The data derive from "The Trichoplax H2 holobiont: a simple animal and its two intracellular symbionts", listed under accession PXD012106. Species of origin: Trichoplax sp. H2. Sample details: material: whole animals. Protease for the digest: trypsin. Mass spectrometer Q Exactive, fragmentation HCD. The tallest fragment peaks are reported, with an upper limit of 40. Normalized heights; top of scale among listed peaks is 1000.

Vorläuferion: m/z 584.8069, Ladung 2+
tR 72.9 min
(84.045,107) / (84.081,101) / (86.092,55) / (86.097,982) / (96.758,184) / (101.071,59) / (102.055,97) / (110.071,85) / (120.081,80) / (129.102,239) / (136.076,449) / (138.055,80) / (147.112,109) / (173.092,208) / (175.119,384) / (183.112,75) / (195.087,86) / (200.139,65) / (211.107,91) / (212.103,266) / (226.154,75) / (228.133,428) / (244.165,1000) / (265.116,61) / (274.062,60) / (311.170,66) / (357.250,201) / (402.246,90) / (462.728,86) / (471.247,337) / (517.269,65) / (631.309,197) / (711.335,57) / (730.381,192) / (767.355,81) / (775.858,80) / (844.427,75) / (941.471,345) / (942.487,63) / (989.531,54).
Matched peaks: y1 +R 175.119, y3 +VQ 402.246, y4 +D 517.269, y5 +N 631.309, y6 +V 730.381, y7 +N 844.427, y8 +P 941.471, y8^2+ 471.247, b2 +IN 228.133, b7 767.355, y8-17^2+ 462.728, b2-17 211.107, a2 200.139, internal NP 212.103, internal PNV 311.170, immonium Q-17 84.045, immonium L/I 86.097, immonium Q 101.071
Candidate: INPNVNDVQR
Certainty: 0.99
PTMs: none
Calculated mass: 1167.5996 Da
Precursor error: -0.3 ppm
Explained intensity: 53%
Backbone bonds with an ion: 7 of 9
Residues the ladder does not order: I1-N2, V8-Q9